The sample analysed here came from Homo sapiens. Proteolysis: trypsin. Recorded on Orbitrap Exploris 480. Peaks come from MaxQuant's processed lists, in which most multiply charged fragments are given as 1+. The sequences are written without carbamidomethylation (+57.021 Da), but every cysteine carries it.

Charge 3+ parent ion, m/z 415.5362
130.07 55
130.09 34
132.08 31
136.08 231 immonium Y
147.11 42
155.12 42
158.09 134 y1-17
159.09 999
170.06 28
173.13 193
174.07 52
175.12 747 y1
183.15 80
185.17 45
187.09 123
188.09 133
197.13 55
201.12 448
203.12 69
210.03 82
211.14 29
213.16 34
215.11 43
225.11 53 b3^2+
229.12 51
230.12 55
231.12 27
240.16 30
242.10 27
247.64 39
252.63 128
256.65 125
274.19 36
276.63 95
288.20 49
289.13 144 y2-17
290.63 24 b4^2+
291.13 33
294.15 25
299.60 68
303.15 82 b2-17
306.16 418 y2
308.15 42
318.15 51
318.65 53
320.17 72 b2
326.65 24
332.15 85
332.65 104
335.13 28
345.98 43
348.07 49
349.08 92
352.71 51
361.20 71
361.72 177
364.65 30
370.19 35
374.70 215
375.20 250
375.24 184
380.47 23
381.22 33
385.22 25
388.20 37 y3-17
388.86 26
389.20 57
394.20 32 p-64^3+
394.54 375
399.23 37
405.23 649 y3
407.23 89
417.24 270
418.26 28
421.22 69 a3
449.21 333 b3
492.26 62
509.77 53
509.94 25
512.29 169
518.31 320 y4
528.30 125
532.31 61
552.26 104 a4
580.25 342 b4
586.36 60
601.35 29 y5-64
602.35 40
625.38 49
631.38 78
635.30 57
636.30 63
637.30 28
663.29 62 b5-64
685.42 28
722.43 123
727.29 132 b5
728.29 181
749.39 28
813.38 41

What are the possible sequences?
YREMM(+15.99)IVMR, 99%

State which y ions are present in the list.
y1, y2, y3 and y4.